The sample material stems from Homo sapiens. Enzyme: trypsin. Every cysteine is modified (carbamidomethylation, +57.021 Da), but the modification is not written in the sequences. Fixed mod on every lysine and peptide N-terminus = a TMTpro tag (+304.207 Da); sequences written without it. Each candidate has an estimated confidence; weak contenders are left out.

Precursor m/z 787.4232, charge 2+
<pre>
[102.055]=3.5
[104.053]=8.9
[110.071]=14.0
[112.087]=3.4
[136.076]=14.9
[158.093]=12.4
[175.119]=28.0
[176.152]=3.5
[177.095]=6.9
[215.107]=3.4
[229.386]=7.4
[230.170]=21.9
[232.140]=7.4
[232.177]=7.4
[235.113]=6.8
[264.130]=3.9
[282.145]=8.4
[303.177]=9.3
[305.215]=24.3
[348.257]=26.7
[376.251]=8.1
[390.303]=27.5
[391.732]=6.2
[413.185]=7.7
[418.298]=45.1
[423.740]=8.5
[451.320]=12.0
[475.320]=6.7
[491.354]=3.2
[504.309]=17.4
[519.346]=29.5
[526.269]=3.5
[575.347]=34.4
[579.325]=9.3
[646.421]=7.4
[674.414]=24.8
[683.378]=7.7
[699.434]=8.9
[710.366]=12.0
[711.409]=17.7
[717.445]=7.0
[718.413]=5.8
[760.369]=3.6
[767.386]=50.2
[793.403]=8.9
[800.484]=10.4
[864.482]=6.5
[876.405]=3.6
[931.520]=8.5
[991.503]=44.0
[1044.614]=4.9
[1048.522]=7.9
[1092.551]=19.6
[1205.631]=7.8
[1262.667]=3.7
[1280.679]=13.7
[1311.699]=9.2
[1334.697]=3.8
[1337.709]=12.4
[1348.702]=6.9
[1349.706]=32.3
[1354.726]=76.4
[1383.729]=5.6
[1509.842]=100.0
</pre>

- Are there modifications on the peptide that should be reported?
  Yes, oxidation on M5.

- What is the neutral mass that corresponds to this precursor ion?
  1572.832 Da. Working: subtract the proton mass 1.00728 from the m/z, then multiply by 2.

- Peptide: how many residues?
  It has 11 residues.

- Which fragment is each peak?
  y1 +R 175.119
y2 +G 232.140
y3 +A 303.177
y5 +LY 579.325
y6 +M 710.366
b1 +L 418.298
b2 +T 519.346
b4 +PT 717.445
b5 +M[Oxidation] 864.482
y1-NH3 158.093
y7-CH4SO 793.403
y9-CH4SO 991.503
y10-CH4SO 1092.551
b4-H2O 699.434
b5-CH4SO 800.484
b6-CH4SO 931.520
b7-CH4SO 1044.614
a1 390.303
a2 491.354
imm(M) 104.053
imm(R-NH3) 112.087
imm(Y) 136.076
whole tag 305.215

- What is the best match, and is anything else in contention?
  LTPTM[Oxidation]MLYAGR
P(correct): 0.99

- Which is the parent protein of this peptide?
  Branched-chain alpha-ketoacid dehydrogenase kinase (BCKDK, O14874), residues 70 to 80.

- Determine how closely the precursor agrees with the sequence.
  A theoretical m/z of 787.4237 puts the error at -0.6 ppm.

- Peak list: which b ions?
  b1, b2, b4 and b5.

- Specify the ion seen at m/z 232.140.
  m/z 232.140 is identified as y2, representing the last 2 residues (GR), charge 1+.